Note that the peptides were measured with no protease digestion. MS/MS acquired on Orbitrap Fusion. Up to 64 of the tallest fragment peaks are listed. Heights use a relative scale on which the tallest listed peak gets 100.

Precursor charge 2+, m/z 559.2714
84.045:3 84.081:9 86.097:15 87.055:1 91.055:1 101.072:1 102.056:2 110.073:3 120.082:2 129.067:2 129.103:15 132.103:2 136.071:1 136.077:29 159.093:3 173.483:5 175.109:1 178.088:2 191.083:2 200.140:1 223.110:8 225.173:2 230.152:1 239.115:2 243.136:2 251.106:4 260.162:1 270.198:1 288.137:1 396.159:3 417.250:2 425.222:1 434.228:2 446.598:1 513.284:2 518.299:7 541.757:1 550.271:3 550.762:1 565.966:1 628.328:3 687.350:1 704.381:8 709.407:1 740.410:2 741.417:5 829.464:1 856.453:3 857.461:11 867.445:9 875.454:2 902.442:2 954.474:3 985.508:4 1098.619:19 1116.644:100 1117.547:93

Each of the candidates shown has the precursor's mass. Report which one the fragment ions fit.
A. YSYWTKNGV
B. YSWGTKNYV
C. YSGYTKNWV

Option A. Number of matched b and y ions: 8 for A, 4 for B and 4 for C.

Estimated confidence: confident, 99%
Ions assigned:
84.081 → imm. K-NH3
87.055 → imm. N
136.077 → imm. Y
159.093 → imm. W
175.109 → y2
223.110 → a2
251.106 → b2
396.159 → b3-H2O
417.250 → y4
425.222 → y7-H2O++
434.228 → y7++
518.299 → y5
550.271 → parent-H2O++
550.762 → parent-NH3++
687.350 → y6-NH3
704.381 → y6
867.445 → y7
954.474 → y8
1117.547 → parent